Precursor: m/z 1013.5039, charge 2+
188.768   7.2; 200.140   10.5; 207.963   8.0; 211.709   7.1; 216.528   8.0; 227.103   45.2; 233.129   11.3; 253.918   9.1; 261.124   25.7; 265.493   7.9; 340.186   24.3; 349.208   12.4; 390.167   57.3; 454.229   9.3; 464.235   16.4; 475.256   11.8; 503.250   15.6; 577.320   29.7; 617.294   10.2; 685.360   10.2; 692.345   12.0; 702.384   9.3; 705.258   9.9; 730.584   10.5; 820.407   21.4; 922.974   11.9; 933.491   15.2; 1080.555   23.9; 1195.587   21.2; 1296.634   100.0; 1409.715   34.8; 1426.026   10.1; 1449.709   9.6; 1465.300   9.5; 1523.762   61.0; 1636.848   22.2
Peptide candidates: {"YPEINITDFIQDLDTTK": "confident"}
Molecular formula: C91H140N20O32
Intensity explained: 82%
Residues whose order the peaks leave open: Y1-P2, T15-K17
Interpreted peaks: y3+ = 349.208, y4+ = 464.235, y5+ = 577.320, y6+ = 692.345, y7+ = 820.407, y8+ = 933.491, y9+ = 1080.555, y10+ = 1195.587, y11+ = 1296.634, y12+ = 1409.715, y13+ = 1523.762, y14+ = 1636.848, b2+ = 261.124, b3+ = 390.167, b4+ = 503.250, b5+ = 617.294, y16-H2O++ = 922.974, a2+ = 233.129, a4+ = 475.256, int PE = 227.103, int PEI = 340.186, int PEIN = 454.229

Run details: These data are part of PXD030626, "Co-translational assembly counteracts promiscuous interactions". The sample was prepared from Saccharomyces cerevisiae. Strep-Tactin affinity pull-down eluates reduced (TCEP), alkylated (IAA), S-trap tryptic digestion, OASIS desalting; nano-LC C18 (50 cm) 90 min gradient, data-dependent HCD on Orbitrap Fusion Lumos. The sample: material: affinity pull-down eluate. Proteins were subjected to digestion with trypsin. Instrument = Orbitrap Fusion Lumos. Peaks come from MaxQuant's processed lists, in which most multiply charged fragments are given as 1+.